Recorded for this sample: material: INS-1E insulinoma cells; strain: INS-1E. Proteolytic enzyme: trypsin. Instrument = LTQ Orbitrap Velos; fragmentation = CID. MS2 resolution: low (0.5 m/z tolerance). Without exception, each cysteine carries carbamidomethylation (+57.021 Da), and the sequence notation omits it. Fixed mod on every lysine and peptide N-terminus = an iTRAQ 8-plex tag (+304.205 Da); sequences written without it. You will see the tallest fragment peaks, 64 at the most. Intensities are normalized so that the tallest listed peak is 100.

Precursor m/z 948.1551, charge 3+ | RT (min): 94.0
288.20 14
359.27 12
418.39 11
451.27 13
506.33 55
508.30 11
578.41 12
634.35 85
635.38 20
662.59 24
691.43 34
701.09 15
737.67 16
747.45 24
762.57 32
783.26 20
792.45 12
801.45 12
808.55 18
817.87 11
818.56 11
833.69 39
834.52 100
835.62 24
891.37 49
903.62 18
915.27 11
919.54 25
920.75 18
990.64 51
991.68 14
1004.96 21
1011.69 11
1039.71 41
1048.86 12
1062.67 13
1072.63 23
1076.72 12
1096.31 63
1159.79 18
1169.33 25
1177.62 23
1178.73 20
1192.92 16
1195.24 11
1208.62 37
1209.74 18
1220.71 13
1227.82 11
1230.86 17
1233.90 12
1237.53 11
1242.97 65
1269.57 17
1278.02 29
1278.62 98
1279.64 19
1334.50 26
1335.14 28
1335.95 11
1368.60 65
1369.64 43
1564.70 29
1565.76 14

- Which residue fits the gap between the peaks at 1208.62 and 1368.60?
  Spacing 159.98 -> cysteine (C) with carbamidomethylation, residue mass 160.03.

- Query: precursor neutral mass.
  2841.443 Da, which is the difference m/z − 1.00728 multiplied by 3.

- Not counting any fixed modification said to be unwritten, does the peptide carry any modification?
  Yes. Modification entry: dioxidation on W7.

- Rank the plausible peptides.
  1. CLIAEVW(diox)CPVTDLDSIQFALR (fairly confident, 90%)

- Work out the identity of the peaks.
  288.20 = y2 +LR, 359.27 = y3 +A, 506.33 = y4 +F, 634.35 = y5 +Q, 747.45 = y6 +I, 834.52 = y7 +S, 1062.67 = y9 +LD, 1177.62 = y10 +D, 1278.62 = y11 +T, 817.87 = y14++ +CPV, 1076.72 = y18++, 578.41 = b2 +CL, 691.43 = b3 +I, 762.57 = b4 +A, 990.64 = b6 +EV, 1208.62 = b7 +W(diox), 1368.60 = b8 +C, 1564.70 = b10 +PV, 833.69 = b11++ +T, 1004.96 = b14++ +DLD, 1169.33 = b17++ +SIQ, 1242.97 = b18++ +F, 1278.02 = b19++ +A, 1335.14 = b20++ +L, 1039.71 = b15-H2O++, 1096.31 = b16-H2O++, 891.37 = b12++ or b5, 635.38 = y5 13C, 835.62 = y7 13C, 991.68 = b6 13C, 1178.73 = y10 13C, 1209.74 = b7 13C, 1279.64 = y11 13C, 1369.64 = b8 13C, 1565.76 = b10 13C

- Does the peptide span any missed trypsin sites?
  None were missed.